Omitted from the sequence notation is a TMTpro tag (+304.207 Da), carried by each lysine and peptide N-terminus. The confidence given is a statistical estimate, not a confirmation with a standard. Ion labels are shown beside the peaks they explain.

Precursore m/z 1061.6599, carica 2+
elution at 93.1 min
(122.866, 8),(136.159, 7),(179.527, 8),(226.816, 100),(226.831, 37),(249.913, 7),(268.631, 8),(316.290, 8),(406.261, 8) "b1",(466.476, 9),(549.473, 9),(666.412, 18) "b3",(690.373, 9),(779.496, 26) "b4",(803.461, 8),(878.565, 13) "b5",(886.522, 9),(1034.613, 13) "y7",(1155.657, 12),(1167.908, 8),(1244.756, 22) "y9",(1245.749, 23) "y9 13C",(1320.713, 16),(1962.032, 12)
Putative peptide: TLFLVPLGNADLLK
Conf.: very likely, 90%
PTMs: only the fixed ones | Chemical formula: C88[13C]14H170N18[15N]4O25 | Calculated mass: 2121.3059 Da | Intensity explained: 31% | Bond coverage: 5 of 13 | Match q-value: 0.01 | Source protein: Hypothetical metallo hydrolase (Bd2858, Q6MJC3) | Protein's organism: Bdellovibrio bacteriovorus

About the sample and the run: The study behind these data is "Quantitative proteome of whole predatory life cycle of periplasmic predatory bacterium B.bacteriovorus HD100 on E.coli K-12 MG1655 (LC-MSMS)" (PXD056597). Sample: Bdellovibrio bacteriovorus HD100. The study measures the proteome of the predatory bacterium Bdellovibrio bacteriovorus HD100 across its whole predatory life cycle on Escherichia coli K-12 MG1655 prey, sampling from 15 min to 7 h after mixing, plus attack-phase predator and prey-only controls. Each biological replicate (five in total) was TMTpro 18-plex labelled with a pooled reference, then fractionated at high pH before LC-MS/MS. Experimental condition: strain: HD100 and K-12 MG1655; material: cell pellet; genotype: wild type; medium: Ca/HEPES buffer. Proteolysis: trypsin. The data come from Orbitrap Fusion Lumos.